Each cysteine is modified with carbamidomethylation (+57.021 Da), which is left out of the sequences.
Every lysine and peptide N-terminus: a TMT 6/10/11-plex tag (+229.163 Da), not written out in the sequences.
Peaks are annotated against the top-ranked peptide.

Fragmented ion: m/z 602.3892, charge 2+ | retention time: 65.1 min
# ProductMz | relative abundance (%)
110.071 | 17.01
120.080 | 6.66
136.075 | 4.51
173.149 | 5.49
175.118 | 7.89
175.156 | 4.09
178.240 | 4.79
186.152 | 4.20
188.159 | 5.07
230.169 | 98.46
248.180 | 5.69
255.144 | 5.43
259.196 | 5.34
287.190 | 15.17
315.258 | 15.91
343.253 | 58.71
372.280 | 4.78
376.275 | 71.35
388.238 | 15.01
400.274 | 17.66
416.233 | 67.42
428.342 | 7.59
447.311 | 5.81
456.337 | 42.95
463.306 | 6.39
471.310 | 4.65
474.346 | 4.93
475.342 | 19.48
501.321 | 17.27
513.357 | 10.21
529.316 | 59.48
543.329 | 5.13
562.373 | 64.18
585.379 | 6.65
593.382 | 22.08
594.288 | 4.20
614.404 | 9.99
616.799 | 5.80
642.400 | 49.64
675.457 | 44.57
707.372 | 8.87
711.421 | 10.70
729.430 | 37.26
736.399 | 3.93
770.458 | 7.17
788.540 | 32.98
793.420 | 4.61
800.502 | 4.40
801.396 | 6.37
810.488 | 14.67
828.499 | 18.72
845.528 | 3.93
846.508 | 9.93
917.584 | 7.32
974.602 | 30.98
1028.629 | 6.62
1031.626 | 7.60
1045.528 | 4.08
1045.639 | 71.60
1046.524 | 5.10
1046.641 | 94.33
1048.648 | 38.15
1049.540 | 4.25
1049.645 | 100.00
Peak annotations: 376.275 = y1, 475.342 = y2, 562.373 = y3, 675.457 = y4, 788.540 = y5, 917.584 = y6, 287.190 = b1, 416.233 = b2, 529.316 = b3, 642.400 = b4, 729.430 = b5, 828.499 = b6, 711.421 = b5-18, 810.488 = b6-18, 259.196 = a1, 388.238 = a2, 501.321 = a3, 614.404 = a4, 800.502 = a6, 593.382 = p-18^2, 230.169 = whole tag
Suggested sequence: GEIISVK
Confidence in the match: 99%
Lower-ranked matches: n/a
Mods: only the fixed ones | Chemical formula: C49[13C]8H100N10[15N]2O15 | Theoretical neutral mass: 1202.7640 Da | Explained intensity: 50% | Bonds covered: 6 of 6 | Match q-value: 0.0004 | Protein match: inorganic diphosphatase (PPA1, A0ABI7YW96) | Location: 133-139 | Taxon: Felis catus

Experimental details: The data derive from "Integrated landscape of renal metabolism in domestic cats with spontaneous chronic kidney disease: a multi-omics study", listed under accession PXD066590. Source species: Felis catus. Sample details: material: kidney cortex. Digestion protease: trypsin. Source instrument: Orbitrap Fusion Lumos.